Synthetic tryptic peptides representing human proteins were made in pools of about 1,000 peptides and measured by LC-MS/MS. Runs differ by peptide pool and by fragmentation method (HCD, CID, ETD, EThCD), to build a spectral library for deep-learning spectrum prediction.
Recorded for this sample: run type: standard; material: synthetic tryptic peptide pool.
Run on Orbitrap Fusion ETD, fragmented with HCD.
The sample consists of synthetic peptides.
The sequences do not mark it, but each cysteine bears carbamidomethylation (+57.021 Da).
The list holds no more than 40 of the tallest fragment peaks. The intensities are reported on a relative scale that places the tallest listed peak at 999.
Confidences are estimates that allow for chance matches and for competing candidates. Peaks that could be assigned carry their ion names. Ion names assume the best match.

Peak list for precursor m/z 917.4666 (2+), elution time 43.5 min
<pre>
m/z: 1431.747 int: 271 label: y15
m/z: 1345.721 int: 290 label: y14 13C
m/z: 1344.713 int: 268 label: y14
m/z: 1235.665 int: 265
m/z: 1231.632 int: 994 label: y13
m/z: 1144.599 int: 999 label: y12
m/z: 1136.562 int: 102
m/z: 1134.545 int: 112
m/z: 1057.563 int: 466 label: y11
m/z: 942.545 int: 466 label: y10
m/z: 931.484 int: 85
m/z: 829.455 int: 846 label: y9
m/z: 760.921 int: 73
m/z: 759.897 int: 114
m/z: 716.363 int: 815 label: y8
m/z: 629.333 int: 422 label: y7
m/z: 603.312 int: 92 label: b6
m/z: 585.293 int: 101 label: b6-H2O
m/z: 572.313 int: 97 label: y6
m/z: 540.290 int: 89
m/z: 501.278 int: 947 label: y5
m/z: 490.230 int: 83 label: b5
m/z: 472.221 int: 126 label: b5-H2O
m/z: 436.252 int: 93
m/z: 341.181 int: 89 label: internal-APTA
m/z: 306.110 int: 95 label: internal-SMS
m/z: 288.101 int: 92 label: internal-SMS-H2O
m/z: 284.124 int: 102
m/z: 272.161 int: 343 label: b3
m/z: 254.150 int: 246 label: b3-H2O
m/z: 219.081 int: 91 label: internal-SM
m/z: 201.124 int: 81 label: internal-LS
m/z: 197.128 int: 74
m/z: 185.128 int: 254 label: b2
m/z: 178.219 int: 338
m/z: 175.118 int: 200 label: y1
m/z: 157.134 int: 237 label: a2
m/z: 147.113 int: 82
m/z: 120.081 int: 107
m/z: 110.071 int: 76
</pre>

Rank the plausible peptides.
ALSMSLSSDILSGAPTAGR
Posterior probability: 90%
Alternatives: n/a

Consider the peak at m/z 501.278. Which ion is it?
The peak at m/z 501.278 is y5: the last 5 residues (PTAGR), charge 1+.

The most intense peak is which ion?
The ion y12 accounts for m/z 1144.599: the last 12 residues (SDILSGAPTAGR), charge 1+.

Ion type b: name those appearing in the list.
b2, b3, b5 and b6.